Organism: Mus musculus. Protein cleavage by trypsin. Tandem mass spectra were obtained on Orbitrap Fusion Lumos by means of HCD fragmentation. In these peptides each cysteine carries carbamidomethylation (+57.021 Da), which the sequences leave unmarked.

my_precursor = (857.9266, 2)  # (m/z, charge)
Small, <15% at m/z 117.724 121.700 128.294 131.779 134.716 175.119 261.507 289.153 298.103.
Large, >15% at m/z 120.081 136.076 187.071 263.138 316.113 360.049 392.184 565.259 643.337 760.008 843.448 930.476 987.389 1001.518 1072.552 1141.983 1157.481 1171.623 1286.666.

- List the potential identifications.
  1. EGEIDVAASSIPELER - very strong

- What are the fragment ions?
  175.12 is y1; 643.34 is y5; 843.45 is y7; 930.48 is y8; 1001.52 is y9; 1072.55 is y10; 1171.62 is y11; 1286.67 is y12; 187.07 is b2; 316.11 is b3; 298.10 is b3-18

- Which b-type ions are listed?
  b2 and b3.

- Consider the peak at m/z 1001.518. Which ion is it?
  The ion y9 gives the peak at m/z 1001.518; it corresponds to the last 9 residues (ASSIPELER), charge 1+.

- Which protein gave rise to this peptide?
  Bromodomain adjacent to zinc finger domain protein 2A (Baz2a, Q91YE5), residues 1064 to 1079.